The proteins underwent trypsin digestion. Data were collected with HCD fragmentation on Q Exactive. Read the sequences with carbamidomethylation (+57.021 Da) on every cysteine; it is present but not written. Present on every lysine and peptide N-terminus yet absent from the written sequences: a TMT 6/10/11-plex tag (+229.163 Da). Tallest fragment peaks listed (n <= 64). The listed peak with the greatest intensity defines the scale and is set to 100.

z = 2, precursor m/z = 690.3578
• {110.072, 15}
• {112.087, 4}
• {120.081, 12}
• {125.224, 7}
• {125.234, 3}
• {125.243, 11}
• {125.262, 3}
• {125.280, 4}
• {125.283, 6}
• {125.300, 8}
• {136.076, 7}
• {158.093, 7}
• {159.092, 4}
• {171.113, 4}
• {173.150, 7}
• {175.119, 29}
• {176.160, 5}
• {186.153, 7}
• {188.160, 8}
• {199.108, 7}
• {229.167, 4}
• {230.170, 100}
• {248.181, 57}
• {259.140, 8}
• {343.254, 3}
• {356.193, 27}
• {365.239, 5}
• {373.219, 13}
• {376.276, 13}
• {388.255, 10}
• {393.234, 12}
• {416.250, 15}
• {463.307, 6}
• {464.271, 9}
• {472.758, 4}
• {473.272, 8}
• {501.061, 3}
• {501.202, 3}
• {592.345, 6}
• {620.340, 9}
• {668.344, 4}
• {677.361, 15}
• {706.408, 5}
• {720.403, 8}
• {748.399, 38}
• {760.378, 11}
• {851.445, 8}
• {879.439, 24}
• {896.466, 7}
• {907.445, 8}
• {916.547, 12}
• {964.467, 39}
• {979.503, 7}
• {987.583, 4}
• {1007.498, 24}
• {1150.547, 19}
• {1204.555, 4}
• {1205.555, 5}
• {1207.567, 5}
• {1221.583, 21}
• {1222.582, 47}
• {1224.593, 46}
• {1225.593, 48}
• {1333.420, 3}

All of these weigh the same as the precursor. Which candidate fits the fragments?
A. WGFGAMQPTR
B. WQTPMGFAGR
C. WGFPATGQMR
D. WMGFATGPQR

A
Per candidate, the matched b and y ions number 12 for A, 3 for B, 7 for C and 3 for D.

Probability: 99%
Annotated peaks: 230.17 cleaved tag | 964.47 y9 | 748.40 b5 | 175.12 y1 | 356.19 y3-NH3 | 879.44 b6 | 1007.50 b7 | 416.25 b1 | 677.36 b4 | 373.22 y3 | 120.08 imm(F) | 760.38 y7 | 388.26 a1 | 620.34 b3 | 720.40 a5 | 851.45 a6 | 473.27 b2 | 259.14 y2-NH3 | 907.45 y8 | 158.09 y1-NH3 | 979.50 a7 | 592.35 a3 | 159.09 imm(W) | 112.09 imm(R-NH3)